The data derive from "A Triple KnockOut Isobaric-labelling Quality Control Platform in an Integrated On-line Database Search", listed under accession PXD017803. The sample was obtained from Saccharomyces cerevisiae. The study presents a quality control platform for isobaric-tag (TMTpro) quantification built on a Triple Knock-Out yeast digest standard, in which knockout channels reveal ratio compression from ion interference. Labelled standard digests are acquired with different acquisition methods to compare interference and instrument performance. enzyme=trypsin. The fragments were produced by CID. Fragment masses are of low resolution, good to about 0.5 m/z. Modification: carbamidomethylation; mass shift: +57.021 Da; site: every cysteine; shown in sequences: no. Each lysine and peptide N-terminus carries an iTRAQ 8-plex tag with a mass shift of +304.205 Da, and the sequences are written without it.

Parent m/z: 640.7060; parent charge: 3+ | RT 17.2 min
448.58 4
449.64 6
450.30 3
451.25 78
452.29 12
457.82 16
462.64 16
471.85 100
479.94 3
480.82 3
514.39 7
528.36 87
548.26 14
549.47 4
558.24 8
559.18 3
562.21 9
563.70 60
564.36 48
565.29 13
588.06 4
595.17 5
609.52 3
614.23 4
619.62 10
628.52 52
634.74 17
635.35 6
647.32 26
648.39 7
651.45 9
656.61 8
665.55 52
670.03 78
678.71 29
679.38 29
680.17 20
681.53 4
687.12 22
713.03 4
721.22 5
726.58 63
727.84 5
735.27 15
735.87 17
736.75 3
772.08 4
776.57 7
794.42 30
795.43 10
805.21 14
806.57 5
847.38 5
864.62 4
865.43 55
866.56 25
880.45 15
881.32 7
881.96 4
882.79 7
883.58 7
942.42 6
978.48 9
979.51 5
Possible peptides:
* NIDGTHIAETLK	99%
Molecular formula: C70[13C]14H142N22[15N]2O26 | Monoisotopic mass: 1919.0937 Da | Precursor error: +1.3 ppm | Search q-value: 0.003 | Neutral mass: 1919.096 Da | Order not shown by the fragments: N1-D3, G4-T5
Ions assigned: 471.85 [b6^2+], 528.36 [b7^2+], 451.25 [y1], 670.03 [b10-H2O^2+], 726.58 [b11-H2O^2+], 563.70 [b8^2+], 865.43 [y5], 628.52 [b9^2+], 665.55 [y3], 564.36 [y2], 794.42 [y4], 678.71 [b10^2+], 647.32 [b3], 866.56 [y5 isotope], 735.87 [b11^2+], 634.74 [parent-H2O^3+], 565.29 [y2 isotope], 452.29 [y1 isotope], 795.43 [y4 isotope], 978.48 [y6], 558.24 [y7^2+], 942.42 [b6], 979.51 [y6 isotope]